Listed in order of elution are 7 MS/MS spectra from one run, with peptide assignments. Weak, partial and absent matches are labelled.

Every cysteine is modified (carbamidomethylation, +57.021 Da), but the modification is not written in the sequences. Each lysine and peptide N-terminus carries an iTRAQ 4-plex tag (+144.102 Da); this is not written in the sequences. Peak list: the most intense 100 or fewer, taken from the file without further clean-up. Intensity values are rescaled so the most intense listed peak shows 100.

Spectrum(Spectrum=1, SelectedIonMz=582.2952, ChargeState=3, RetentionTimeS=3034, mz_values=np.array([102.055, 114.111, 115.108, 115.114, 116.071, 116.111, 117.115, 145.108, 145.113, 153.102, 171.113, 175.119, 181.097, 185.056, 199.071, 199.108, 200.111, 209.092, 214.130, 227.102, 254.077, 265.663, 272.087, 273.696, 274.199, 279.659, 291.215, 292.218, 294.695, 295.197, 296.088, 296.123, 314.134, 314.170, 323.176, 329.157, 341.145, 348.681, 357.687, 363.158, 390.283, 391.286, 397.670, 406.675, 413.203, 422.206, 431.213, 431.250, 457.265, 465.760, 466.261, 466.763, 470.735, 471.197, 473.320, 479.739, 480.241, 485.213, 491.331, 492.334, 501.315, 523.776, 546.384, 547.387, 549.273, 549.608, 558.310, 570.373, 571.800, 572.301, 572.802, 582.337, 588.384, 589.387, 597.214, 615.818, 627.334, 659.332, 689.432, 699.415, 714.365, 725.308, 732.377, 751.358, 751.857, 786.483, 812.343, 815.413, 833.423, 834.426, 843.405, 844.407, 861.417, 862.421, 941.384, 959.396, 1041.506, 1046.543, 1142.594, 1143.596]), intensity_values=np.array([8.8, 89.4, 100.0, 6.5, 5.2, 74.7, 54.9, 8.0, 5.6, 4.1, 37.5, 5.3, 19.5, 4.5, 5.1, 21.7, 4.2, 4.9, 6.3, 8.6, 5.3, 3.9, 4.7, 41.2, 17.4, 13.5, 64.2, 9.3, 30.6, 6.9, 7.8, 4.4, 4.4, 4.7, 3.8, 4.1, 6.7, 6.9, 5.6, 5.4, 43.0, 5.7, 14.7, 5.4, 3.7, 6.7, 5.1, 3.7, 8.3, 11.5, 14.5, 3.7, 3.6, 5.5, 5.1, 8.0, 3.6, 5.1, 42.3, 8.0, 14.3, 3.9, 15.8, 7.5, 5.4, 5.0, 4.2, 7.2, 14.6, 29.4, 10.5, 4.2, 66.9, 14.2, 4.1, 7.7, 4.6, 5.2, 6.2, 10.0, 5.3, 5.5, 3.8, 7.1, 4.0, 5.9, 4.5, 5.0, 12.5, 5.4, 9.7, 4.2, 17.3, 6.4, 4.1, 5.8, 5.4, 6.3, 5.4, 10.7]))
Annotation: 102.055 (immonium E); 114.111 (reporter ion); 115.108 (reporter ion); 115.114 (reporter ion); 116.111 (reporter ion); 117.115 (reporter ion); 145.108 (intact tag); 171.113 (internal PT-CO); 181.097 (internal PT-H2O); 199.108 (internal PT); 200.111 (internal PT isotope); 209.092 (internal EP-H2O); 227.102 (internal EP); 279.659 (b4-H3PO4²⁺); 291.215 (y1); 292.218 (y1 isotope); 294.695 (y4²⁺); 295.197 (y4²⁺ isotope); 296.123 (internal SEP-H2O); 314.134 (internal SEP); 323.176 (b5-H3PO4²⁺); 363.158 (b5-H2O²⁺); 390.283 (y2); 391.286 (y2 isotope); 406.675 (b6-H2O²⁺); 431.213 (b7-H3PO4²⁺); 457.265 (b3-H3PO4); 471.197 (b7-H2O²⁺); 473.320 (y3-H2O); 479.739 (b8-H3PO4²⁺); 480.241 (b8-H3PO4²⁺ isotope); 491.331 (y3); 492.334 (y3 isotope); 558.310 (b4-H3PO4); 570.373 (y4-H2O); 588.384 (y4); 589.387 (y4 isotope); 689.432 (y5); 725.308 (b5-H2O); 732.377 (b6-H3PO4); 786.483 (y6); 812.343 (b6-H2O); 861.417 (b7-H3PO4); 862.421 (b7-H3PO4 isotope); 941.384 (b7-H2O); 959.396 (b7)
Best match: RSS[+79.9663]TSSEPTPTVK
Chance of being right: 0.70
Alternatives: RS[+79.9663]STSSEPTPTVK (prob. 0.25)
From protein: Cytospin-A (Specc1l, Q2KN98)
Protein positions: 831-843

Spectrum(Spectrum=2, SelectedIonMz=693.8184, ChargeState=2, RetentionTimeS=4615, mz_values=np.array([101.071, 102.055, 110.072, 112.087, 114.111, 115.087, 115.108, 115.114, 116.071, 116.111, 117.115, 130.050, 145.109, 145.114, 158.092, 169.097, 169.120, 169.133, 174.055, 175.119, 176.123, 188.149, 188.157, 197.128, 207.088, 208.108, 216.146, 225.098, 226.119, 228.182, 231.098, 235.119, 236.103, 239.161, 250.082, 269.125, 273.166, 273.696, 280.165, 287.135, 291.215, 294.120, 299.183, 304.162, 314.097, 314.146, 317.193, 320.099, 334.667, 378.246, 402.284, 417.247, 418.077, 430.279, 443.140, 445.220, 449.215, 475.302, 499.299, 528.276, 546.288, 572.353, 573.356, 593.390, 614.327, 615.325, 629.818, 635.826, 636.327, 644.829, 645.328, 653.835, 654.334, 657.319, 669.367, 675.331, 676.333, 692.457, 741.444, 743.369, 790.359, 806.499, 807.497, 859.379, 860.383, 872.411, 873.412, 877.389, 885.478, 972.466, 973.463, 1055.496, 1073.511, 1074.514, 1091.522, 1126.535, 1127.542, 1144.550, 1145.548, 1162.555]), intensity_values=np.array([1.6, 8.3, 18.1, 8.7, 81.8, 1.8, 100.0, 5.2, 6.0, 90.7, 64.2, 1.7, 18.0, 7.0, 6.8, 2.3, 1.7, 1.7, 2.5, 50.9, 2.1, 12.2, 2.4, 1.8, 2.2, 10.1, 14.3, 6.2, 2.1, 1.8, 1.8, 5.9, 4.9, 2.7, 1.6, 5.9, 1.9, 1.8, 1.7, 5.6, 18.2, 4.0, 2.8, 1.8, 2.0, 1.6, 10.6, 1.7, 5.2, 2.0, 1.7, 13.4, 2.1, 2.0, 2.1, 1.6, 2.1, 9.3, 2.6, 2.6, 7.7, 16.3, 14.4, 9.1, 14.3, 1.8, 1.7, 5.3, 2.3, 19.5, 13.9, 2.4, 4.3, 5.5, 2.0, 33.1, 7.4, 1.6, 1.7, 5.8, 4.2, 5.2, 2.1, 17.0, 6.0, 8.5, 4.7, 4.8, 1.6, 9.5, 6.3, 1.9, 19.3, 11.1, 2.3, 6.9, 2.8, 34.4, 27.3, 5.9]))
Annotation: 102.055 (immonium E); 112.087 (immonium R-NH3); 114.111 (reporter ion); 115.108 (reporter ion); 115.114 (reporter ion); 116.111 (reporter ion); 117.115 (reporter ion); 145.109 (intact tag); 158.092 (y1-NH3); 175.119 (y1); 176.123 (y1 isotope); 188.149 (a1); 216.146 (b1); 287.135 (y2-NH3); 299.183 (b2-H2O); 304.162 (y2); 317.193 (b2); 402.284 (a3); 417.247 (y3); 430.279 (b3); 499.299 (b4-H3PO4); 528.276 (y4-H2O); 546.288 (y4); 614.327 (b5-H3PO4); 615.325 (b5-H3PO4 isotope); 644.829 (precursor-H3PO4²⁺); 645.328 (precursor-H3PO4²⁺ isotope); 657.319 (y5-H2O); 675.331 (y5); 676.333 (y5 isotope); 743.369 (b6-H3PO4); 790.359 (y6); 859.379 (y7-H3PO4); 860.383 (y7-H3PO4 isotope); 872.411 (b7-H3PO4); 873.412 (b7-H3PO4 isotope); 972.466 (y8-H3PO4); 973.463 (y8-H3PO4 isotope); 1073.511 (y9-H3PO4); 1074.514 (y9-H3PO4 isotope)
Best match: ATIS[+79.9663]DEEIER
Chance of being right: 0.99
Alternatives: -
Mass error: +1.8 ppm
Intensity explained: 70%
From protein: Charged multivesicular body protein 2b (Chmp2b, Q8BJF9)
Protein positions: 196-205

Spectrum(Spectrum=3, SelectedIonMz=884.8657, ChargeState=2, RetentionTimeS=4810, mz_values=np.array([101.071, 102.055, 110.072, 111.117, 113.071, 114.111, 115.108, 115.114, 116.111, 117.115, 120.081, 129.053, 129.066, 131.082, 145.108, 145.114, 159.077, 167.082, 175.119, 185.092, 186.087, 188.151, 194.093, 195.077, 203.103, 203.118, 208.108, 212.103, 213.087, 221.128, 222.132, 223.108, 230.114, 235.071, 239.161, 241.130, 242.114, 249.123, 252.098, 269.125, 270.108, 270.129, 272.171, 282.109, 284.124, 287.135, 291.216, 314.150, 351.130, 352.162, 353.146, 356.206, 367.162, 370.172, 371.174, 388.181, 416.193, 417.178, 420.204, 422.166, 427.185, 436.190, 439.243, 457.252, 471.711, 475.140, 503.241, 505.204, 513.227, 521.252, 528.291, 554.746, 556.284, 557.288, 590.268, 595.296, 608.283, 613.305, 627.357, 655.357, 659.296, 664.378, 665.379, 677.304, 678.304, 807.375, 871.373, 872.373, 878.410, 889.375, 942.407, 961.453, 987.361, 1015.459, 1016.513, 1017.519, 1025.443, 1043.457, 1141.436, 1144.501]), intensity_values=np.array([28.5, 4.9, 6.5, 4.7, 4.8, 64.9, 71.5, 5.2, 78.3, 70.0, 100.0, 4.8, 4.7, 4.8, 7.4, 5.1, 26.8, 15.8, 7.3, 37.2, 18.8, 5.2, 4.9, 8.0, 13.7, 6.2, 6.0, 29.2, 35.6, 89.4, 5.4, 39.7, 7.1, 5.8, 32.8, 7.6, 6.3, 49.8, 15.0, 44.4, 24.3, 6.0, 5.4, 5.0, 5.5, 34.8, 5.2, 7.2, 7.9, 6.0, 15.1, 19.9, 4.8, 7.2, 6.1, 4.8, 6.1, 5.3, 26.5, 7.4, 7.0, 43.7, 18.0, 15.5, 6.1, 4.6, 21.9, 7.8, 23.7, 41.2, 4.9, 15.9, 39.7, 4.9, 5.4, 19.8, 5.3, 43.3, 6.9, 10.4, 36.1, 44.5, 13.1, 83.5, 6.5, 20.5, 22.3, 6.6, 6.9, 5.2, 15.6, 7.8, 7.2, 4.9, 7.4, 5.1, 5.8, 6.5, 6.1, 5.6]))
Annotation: 101.071 (immonium Q); 114.111 (reporter ion); 115.108 (reporter ion); 115.114 (reporter ion); 116.111 (reporter ion); 117.115 (reporter ion); 120.081 (immonium F); 145.108 (intact tag); 188.151 (a1); 223.108 (y2); 269.125 (internal TGQ-H2O); 270.129 (internal TGQ-H2O isotope); 284.124 (internal PDA); 287.135 (internal TGQ); 356.206 (b3-CH4SO); 388.181 (internal TTGQ); 420.204 (b3); 457.252 (b4-CH4SO); 503.241 (b4-H2O); 521.252 (b4); 590.268 (b5-H2O); 608.283 (b5); 677.304 (b6-H3PO4); 678.304 (b6-H3PO4 isotope); 987.361 (b8); 1141.436 (b10-H2O)
Best match: AGM[+15.9949]TSS[+79.9663]PDATTGQTFG
Chance of being right: 0.90
Alternatives: -
Mass error: +1.4 ppm
Intensity explained: 43%

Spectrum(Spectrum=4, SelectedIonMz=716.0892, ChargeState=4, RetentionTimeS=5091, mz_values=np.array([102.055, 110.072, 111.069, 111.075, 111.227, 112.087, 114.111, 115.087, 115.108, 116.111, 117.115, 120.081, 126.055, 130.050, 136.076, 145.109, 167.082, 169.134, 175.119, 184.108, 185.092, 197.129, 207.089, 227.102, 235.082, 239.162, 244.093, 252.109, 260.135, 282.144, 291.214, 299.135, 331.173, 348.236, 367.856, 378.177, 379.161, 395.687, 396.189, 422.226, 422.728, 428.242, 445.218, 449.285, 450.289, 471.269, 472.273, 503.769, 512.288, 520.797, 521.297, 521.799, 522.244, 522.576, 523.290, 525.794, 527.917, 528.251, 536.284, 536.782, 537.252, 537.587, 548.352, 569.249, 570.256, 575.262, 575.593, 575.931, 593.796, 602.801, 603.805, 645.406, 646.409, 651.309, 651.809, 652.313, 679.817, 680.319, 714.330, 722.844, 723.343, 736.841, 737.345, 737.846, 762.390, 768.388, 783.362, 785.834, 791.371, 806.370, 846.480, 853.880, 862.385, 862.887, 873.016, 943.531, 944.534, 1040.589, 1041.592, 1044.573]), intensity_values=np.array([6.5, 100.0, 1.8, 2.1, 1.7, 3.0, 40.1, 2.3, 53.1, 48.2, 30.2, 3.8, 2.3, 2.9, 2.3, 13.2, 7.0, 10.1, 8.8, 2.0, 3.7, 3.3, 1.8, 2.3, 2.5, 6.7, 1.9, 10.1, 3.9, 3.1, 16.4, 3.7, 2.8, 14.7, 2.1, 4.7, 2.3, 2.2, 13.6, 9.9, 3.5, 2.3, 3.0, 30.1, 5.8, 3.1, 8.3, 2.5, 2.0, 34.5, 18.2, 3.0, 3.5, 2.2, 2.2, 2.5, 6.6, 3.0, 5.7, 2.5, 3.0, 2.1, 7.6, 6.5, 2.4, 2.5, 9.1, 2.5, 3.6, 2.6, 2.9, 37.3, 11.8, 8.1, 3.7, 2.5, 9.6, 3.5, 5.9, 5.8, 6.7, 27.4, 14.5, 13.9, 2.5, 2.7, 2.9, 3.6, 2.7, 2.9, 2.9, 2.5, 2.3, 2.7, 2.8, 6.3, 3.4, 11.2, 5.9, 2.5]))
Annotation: 110.072 (immonium H); 111.075 (immonium H isotope); 112.087 (immonium R-NH3); 114.111 (reporter ion); 115.108 (reporter ion); 116.111 (reporter ion); 117.115 (reporter ion); 145.109 (intact tag); 167.082 (internal PS-H2O); 169.134 (internal PV-CO); 185.092 (internal PS); 197.129 (internal PV); 252.109 (internal NH); 260.135 (b1); 282.144 (internal PPS); 291.214 (y1); 299.135 (internal PSN); 331.173 (b5²⁺); 348.236 (y2); 396.189 (internal NPPS); 422.226 (b7-H3PO4²⁺); 422.728 (b7-H3PO4²⁺ isotope); 449.285 (y3); 450.289 (y3 isotope); 472.273 (y8²⁺); 512.288 (y9-NH3²⁺); 520.797 (y9²⁺); 521.297 (y9²⁺ isotope); 521.799 (y9²⁺ 2nd isotope); 536.284 (b9-H3PO4²⁺); 536.782 (b9-H3PO4²⁺ isotope); 548.352 (y4); 593.796 (b10-H3PO4²⁺); 645.406 (y5); 646.409 (y5 isotope); 651.309 (b11-H3PO4²⁺); 651.809 (b11-H3PO4²⁺ isotope); 652.313 (b11-H3PO4²⁺ 2nd isotope); 679.817 (b12-H3PO4²⁺); 680.319 (b12-H3PO4²⁺ isotope); 736.841 (b13-H3PO4²⁺); 737.345 (b13-H3PO4²⁺ isotope); 737.846 (b13-H3PO4²⁺ 2nd isotope); 785.834 (b13²⁺); 846.480 (y7); 862.385 (b15-H3PO4²⁺); 862.887 (b15-H3PO4²⁺ isotope); 943.531 (y8); 944.534 (y8 isotope); 1040.589 (y9); 1041.592 (y9 isotope)
Best match: DGSTRLS[+79.9663]LDDDGNHNPPSNPVTGK
Chance of being right: 0.85
Alternatives: DGS[+79.9663]TRLSLDDDGNHNPPSNPVTGK (prob. 0.10); DGST[+79.9663]RLSLDDDGNHNPPSNPVTGK (prob. 0.05)
Mass error: +1.6 ppm
Intensity explained: 81%
From protein: Bridge-like lipid transfer protein family member 3B (Bltp3b, A2RSJ4)
Protein positions: 1014-1037

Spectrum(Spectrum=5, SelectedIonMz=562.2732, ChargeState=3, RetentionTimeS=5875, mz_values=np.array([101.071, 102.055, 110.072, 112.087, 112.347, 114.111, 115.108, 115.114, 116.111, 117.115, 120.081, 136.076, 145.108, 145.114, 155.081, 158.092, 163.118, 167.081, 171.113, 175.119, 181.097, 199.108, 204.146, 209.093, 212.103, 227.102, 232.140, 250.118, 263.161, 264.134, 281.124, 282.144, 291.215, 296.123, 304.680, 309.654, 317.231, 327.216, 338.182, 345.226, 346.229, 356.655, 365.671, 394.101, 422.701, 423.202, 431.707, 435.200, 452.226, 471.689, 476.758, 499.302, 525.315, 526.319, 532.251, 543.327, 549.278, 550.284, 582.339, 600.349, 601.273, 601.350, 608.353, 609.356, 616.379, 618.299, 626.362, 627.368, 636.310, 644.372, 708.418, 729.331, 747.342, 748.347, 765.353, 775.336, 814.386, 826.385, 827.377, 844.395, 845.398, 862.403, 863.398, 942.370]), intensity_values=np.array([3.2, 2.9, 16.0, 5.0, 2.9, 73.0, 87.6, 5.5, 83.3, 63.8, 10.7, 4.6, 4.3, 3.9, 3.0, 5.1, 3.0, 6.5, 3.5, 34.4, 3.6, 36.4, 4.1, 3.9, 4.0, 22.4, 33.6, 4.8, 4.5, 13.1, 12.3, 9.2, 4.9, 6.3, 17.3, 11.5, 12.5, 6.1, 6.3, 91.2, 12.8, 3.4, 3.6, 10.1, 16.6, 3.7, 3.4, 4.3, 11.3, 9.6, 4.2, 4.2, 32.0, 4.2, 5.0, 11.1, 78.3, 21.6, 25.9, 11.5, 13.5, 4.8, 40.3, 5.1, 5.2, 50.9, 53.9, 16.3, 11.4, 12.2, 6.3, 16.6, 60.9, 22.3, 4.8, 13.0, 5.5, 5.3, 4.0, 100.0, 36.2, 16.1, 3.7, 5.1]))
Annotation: 102.055 (immonium E); 112.087 (immonium R-NH3); 114.111 (reporter ion); 115.108 (reporter ion); 115.114 (reporter ion); 116.111 (reporter ion); 117.115 (reporter ion); 136.076 (immonium Y); 145.108 (intact tag); 158.092 (y1-NH3); 171.113 (internal PT-CO); 175.119 (y1); 181.097 (internal PT-H2O); 199.108 (internal PT); 204.146 (a1); 209.093 (internal PE-H2O); 212.103 (internal PN); 227.102 (internal PE); 232.140 (b1); 309.654 (y5-H3PO4²⁺); 317.231 (a2); 327.216 (b2-H2O); 338.182 (y2); 345.226 (b2); 346.229 (b2 isotope); 394.101 (internal PES[+79.9663]); 422.701 (y7-H3PO4²⁺); 423.202 (y7-H3PO4²⁺ isotope); 435.200 (y3-NH3); 452.226 (y3); 471.689 (y7²⁺); 525.315 (b4-H2O); 526.319 (b4-H2O isotope); 532.251 (y4-NH3); 543.327 (b4); 549.278 (y4); 550.284 (y4 isotope); 616.379 (a5); 618.299 (y5-H3PO4); 626.362 (b5-H2O); 627.368 (b5-H2O isotope); 644.372 (b5); 747.342 (y6-H3PO4); 748.347 (y6-H3PO4 isotope); 844.395 (y7-H3PO4); 845.398 (y7-H3PO4 isotope); 942.370 (y7)
Best match: SLPTTVPES[+79.9663]PNYR
Chance of being right: 0.99
Alternatives: -
Mass error: -0.8 ppm
Intensity explained: 78%
From protein: La-related protein 1 (Larp1, Q6ZQ58)
Protein positions: 743-755

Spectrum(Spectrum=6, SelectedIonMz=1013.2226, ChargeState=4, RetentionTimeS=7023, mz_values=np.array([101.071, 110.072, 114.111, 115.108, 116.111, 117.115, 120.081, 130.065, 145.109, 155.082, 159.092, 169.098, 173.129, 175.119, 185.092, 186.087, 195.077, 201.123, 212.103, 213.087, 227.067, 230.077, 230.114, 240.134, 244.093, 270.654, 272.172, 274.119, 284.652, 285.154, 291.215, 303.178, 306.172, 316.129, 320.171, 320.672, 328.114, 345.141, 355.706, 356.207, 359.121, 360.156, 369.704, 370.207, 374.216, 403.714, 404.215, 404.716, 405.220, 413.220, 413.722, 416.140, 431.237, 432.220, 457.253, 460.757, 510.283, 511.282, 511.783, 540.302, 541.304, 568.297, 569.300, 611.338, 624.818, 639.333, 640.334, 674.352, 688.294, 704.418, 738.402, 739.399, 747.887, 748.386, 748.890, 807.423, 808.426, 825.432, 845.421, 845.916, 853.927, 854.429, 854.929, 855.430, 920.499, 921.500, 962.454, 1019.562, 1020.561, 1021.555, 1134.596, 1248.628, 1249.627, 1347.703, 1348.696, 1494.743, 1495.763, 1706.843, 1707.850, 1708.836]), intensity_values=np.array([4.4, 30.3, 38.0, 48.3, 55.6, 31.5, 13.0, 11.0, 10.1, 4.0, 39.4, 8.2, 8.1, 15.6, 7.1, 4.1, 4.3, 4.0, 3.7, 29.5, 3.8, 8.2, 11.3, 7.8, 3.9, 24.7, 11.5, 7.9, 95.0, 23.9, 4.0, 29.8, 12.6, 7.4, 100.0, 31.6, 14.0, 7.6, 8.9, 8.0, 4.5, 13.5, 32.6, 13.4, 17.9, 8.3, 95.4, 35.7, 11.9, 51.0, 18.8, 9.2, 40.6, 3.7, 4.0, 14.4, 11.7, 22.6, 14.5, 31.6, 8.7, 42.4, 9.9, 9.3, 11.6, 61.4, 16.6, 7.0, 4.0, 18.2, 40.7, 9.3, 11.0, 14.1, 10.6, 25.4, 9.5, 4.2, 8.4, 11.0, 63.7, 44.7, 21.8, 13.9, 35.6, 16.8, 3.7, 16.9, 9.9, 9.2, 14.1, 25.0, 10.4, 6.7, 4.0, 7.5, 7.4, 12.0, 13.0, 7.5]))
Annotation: 101.071 (immonium Q); 110.072 (immonium H); 114.111 (reporter ion); 115.108 (reporter ion); 116.111 (reporter ion); 117.115 (reporter ion); 120.081 (immonium F); 145.109 (intact tag); 159.092 (immonium W); 173.129 (internal SI-CO); 175.119 (y1); 185.092 (internal DP-CO); 186.087 (internal GGA); 201.123 (internal SI); 212.103 (internal TQ-H2O); 213.087 (internal DP); 230.077 (internal ND); 230.114 (internal TQ); 244.093 (internal QD); 284.652 (b5²⁺); 285.154 (b5²⁺ isotope); 303.178 (b2); 316.129 (internal WE); 320.171 (b6²⁺); 320.672 (b6²⁺ isotope); 328.114 (internal DPD); 345.141 (internal TQD); 359.121 (internal QDD); 360.156 (internal PDF); 369.704 (b7²⁺); 370.207 (b7²⁺ isotope); 374.216 (b3); 404.215 (b8-H2O²⁺); 404.716 (b8-H2O²⁺ isotope); 405.220 (b8-H2O²⁺ 2nd isotope); 413.220 (b8²⁺); 413.722 (b8²⁺ isotope); 416.140 (internal QDDG); 431.237 (b4); 432.220 (y3); 510.283 (y7²⁺); 511.282 (b10-H2O²⁺); 511.783 (b10-H2O²⁺ isotope); 540.302 (a5); 541.304 (a5 isotope); 568.297 (b5); 569.300 (b5 isotope); 611.338 (a6); 624.818 (y9²⁺); 639.333 (b6); 640.334 (b6 isotope); 674.352 (y10²⁺); 688.294 (internal PDFVND); 704.418 (y4); 738.402 (b7); 739.399 (b7 isotope); 747.887 (y11²⁺); 748.386 (y11²⁺ isotope); 748.890 (y11²⁺ 2nd isotope); 807.423 (b8-H2O); 808.426 (b8-H2O isotope); 825.432 (b8); 845.421 (y13-NH3²⁺); 845.916 (y13-NH3²⁺ isotope); 853.927 (y13²⁺); 854.429 (y13²⁺ isotope); 854.929 (y13²⁺ 2nd isotope); 855.430 (y13²⁺ 3rd isotope); 920.499 (y6); 921.500 (y6 isotope); 1019.562 (y7); 1020.561 (y7 isotope); 1021.555 (y7 2nd isotope); 1134.596 (y8); 1248.628 (y9); 1249.627 (y9 isotope); 1347.703 (y10); 1348.696 (y10 isotope); 1706.843 (y13); 1707.850 (y13 isotope)
Best match: ASAGHAVSITQDDGGADDWETDPDFVNDVSEKEQR
Chance of being right: 0.99
Alternatives: -
Mass error: +5.2 ppm
Intensity explained: 91%
From protein: Src substrate cortactin (Cttn, Q60598)
Protein positions: 4-38

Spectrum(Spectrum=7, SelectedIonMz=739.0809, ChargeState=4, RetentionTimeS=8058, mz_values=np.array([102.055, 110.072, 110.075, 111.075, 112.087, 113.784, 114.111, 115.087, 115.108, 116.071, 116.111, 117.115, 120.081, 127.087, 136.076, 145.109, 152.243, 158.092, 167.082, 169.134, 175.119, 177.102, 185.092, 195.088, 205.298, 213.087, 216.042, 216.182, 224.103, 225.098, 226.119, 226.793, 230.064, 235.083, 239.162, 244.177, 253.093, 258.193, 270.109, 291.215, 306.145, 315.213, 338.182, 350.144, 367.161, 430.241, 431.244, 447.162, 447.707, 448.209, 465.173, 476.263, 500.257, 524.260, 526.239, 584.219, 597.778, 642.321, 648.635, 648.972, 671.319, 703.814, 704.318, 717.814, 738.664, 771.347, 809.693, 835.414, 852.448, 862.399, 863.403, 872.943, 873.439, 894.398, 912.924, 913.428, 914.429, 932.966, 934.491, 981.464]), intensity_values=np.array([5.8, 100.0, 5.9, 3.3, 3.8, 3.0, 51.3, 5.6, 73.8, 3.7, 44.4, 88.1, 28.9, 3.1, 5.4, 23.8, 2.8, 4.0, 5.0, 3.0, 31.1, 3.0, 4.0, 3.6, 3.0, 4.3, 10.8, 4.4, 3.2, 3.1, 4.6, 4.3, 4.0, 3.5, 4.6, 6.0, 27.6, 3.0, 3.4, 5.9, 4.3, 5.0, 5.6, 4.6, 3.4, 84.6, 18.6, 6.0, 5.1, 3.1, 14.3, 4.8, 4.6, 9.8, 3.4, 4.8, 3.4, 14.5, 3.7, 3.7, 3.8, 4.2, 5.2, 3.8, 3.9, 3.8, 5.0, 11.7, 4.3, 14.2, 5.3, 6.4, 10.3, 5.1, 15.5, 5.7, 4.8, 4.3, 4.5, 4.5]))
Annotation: 102.055 (immonium E); 110.072 (immonium H); 111.075 (immonium H isotope); 112.087 (immonium R-NH3); 114.111 (reporter ion); 115.108 (reporter ion); 116.111 (reporter ion); 117.115 (reporter ion); 120.081 (immonium F); 136.076 (immonium Y); 145.109 (intact tag); 158.092 (y1-NH3); 175.119 (y1); 185.092 (internal DP-CO); 213.087 (internal DP); 216.042 (immonium Y(ph)); 216.182 (a1); 225.098 (internal DH-CO); 244.177 (b1); 253.093 (internal DH); 306.145 (internal TGF); 315.213 (b2); 338.182 (y2); 350.144 (internal PDH); 430.241 (b3); 431.244 (b3 isotope); 447.707 (b7²⁺); 448.209 (b7²⁺ isotope); 465.173 (internal DPDH); 476.263 (y7²⁺); 524.260 (y3); 597.778 (y8²⁺); 642.321 (b5); 703.814 (y10-H3PO4²⁺); 704.318 (y10-H3PO4²⁺ isotope); 835.414 (y6-NH3); 852.448 (y6); 862.399 (y13-H3PO4²⁺); 894.398 (b7); 912.924 (y14-H3PO4²⁺); 913.428 (y14-H3PO4²⁺ isotope); 934.491 (y7-NH3); 981.464 (y15-H3PO4²⁺)
Best match: VADPDHDHTGFLT[+79.9663]EY[+79.9663]VATRWYR
Chance of being right: 0.95
Alternatives: -
Mass error: +6.4 ppm
Intensity explained: 83%

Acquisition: The sample was obtained from Mus musculus. Sample conditions: material: primary astrocytes; extract: singly phosphorylated peptides; fraction: 2. The sample was digested using trypsin. These spectra were measured on Q Exactive.